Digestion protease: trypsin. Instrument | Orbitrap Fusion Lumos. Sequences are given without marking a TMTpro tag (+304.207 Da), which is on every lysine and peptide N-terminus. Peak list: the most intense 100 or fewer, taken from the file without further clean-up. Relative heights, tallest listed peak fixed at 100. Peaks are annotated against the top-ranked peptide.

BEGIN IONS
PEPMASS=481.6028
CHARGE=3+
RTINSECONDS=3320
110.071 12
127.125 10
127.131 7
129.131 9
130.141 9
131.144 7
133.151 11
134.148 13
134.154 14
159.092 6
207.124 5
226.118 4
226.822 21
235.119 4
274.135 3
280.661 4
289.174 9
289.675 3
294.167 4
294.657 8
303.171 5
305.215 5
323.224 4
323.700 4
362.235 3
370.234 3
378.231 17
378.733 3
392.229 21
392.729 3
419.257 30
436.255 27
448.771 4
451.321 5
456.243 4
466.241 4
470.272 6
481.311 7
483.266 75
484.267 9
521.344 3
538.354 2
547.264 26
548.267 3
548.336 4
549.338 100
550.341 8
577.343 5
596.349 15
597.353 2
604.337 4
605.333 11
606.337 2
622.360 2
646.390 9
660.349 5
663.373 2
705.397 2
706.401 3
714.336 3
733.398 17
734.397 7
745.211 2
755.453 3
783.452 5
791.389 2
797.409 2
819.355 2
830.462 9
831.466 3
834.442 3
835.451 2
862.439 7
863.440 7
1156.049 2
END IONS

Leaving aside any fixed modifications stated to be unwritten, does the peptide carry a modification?
Yes. Modification entry: oxidation on M8.

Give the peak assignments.
547.264,y4
274.135,y4^2+
660.349,y5 +I
797.409,y6 +H
436.255,b1 +M
549.338,b2 +L
646.390,b3 +P
783.452,b4 +H
392.229,b4^2+
448.771,b5^2+ +I
483.266,y4-CH4SO
596.349,y5-CH4SO
830.462,y7-CH4SO
521.344,a2
755.453,a4
110.071,imm(H)
305.215,cleaved tag
127.125,reporter ion
127.131,reporter ion
129.131,reporter ion
130.141,reporter ion
131.144,reporter ion
133.151,reporter ion
134.148,reporter ion
134.154,reporter ion
392.729,b4^2+ 13C
484.267,y4-CH4SO 13C
548.267,y4 13C
550.341,b2 13C
597.353,y5-CH4SO 13C
831.466,y7-CH4SO 13C

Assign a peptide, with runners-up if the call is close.
  MLPHIPQM(+15.99)R: near certain

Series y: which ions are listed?
y4, y5 and y6.

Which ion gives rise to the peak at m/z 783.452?
At m/z 783.452: b4, corresponding to the first 4 residues (MLPH), charge 1+.

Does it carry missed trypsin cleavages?
The peptide contains none.